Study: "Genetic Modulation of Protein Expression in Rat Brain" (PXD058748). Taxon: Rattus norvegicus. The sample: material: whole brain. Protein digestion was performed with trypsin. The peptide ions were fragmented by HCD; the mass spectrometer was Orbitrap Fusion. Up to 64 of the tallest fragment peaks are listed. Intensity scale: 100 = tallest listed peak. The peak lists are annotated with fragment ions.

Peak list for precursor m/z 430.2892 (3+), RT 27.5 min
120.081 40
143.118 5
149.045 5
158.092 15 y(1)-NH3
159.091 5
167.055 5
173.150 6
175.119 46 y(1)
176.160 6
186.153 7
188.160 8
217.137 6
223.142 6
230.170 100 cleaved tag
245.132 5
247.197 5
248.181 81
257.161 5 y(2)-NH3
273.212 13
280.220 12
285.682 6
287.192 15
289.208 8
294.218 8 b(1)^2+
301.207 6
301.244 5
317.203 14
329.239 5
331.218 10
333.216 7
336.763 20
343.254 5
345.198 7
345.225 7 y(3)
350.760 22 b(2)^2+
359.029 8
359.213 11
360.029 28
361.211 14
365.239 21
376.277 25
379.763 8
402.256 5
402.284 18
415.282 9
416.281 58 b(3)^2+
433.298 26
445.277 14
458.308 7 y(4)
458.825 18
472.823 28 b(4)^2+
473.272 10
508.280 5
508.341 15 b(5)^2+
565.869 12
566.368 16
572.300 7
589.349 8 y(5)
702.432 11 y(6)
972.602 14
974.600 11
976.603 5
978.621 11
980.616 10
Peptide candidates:
#1 [TMT6plex]-K[TMT6plex]LMLAVR (fairly confident, 95%)
#2 [TMT6plex]-K[TMT6plex]IMLAVR (doubtful, 5%)
Mass alone cannot separate the I and L versions.
Chemical formula: C53[13C]8H111N13[15N]2O12S | Explained intensity: 34% | Bond coverage: 6 of 6 | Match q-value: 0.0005 | Precursor neutral mass: 1287.846 Da